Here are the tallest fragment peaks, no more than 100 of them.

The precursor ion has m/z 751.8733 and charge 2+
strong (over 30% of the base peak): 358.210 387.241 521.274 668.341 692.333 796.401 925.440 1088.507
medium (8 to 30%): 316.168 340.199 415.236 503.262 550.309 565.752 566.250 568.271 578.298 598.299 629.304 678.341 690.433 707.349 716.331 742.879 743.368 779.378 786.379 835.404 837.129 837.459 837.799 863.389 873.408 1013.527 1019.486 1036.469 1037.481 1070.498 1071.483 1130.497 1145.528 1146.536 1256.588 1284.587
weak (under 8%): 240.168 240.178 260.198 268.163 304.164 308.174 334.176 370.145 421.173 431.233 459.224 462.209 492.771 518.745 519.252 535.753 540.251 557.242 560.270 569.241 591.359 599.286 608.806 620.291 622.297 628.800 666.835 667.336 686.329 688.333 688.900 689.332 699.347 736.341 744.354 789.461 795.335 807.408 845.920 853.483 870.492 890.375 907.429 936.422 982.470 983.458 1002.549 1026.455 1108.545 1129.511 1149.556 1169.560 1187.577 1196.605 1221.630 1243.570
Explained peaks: [(358.210, "y4"), (521.274, "y5"), (668.341, "y6"), (796.401, "y7"), (925.440, "y8"), (1088.507, "y9"), (1187.577, "y10"), (1256.588, "y11"), (628.800, "y11++"), (678.341, "y12++"), (316.168, "b3"), (415.236, "b4"), (578.298, "b5"), (707.349, "b6"), (835.404, "b7"), (982.470, "b8"), (1145.528, "b9"), (340.199, "y4-H2O"), (779.378, "y7-NH3"), (907.429, "y8-H2O"), (1070.498, "y9-H2O"), (1071.483, "y9-NH3"), (535.753, "y9-H2O++"), (1169.560, "y10-H2O"), (620.291, "y11-NH3++"), (689.332, "b6-H2O"), (387.241, "a4"), (807.408, "a7"), (743.368, "parent-NH3++"), (421.173, "int. YEQ"), (431.233, "int. VS(-h2o)VY"), (629.304, "y11++ iso1"), (1146.536, "b9 iso1")]
Assignment: FVS(-h2o)VYEQFYPGGK [80%]
Measured neutral mass: 1501.732 Da

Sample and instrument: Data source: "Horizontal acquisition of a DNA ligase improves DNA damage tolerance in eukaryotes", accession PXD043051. The biological source of the sample is Adineta vaga. Experimental condition: material: whole animal soluble protein extract. The digestion used trypsin. Measured on timsTOF Pro.